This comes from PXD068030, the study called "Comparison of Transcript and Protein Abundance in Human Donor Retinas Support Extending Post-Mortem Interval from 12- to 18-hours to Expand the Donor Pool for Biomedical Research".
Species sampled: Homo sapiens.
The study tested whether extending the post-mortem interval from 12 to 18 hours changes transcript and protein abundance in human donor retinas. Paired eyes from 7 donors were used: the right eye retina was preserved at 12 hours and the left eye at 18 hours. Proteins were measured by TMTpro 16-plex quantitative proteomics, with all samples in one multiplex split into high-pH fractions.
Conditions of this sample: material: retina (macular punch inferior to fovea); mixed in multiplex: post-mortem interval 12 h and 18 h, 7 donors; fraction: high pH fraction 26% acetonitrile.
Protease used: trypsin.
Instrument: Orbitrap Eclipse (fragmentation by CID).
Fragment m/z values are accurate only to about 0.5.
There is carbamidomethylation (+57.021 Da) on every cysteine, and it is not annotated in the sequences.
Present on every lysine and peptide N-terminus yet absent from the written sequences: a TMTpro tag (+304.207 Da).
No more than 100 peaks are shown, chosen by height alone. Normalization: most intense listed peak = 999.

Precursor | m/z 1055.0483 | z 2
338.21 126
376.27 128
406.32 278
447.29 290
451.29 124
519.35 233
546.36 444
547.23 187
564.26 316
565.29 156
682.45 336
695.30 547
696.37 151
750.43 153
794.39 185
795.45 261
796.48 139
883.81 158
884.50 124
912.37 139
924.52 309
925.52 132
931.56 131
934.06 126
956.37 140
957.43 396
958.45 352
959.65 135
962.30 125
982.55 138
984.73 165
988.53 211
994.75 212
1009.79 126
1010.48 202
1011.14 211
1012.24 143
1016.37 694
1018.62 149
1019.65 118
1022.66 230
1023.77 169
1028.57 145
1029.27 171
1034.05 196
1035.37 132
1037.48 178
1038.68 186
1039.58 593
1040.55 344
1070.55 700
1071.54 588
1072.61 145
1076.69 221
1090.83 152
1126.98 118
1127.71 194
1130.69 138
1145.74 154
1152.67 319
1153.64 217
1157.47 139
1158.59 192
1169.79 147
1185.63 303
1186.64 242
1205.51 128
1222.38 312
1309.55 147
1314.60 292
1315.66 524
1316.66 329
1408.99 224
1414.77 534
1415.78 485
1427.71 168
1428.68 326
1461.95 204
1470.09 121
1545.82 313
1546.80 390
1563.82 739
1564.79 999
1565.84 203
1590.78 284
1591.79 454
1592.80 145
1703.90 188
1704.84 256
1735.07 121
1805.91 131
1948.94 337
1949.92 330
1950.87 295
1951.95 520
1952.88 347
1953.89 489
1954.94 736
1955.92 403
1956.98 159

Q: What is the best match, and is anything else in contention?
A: TIYLEDIYVMPEYR (prob. 99%)

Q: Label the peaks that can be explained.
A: 338.21: y2, 564.26: y4, 695.30: y5, 794.39: y6, 957.43: y7, 1070.55: y8, 1185.63: y9, 1314.60: y10, 1427.71: y11, 1590.78: y12, 1703.90: y13, 406.32: b1, 519.35: b2, 682.45: b3, 795.45: b4, 924.52: b5, 1039.58: b6, 1152.67: b7, 1315.66: b8, 1414.77: b9, 1545.82: b10, 565.29: y4 isotope, 696.37: y5 isotope, 796.48: b4 isotope, 925.52: b5 isotope, 1040.55: b6 isotope, 1071.54: y8 isotope, 1153.64: b7 isotope, 1186.64: y9 isotope, 1316.66: b8 isotope, 1415.78: b9 isotope

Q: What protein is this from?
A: Thialysine N-epsilon-acetyltransferase (SAT2, Q96F10), residues 88 to 101.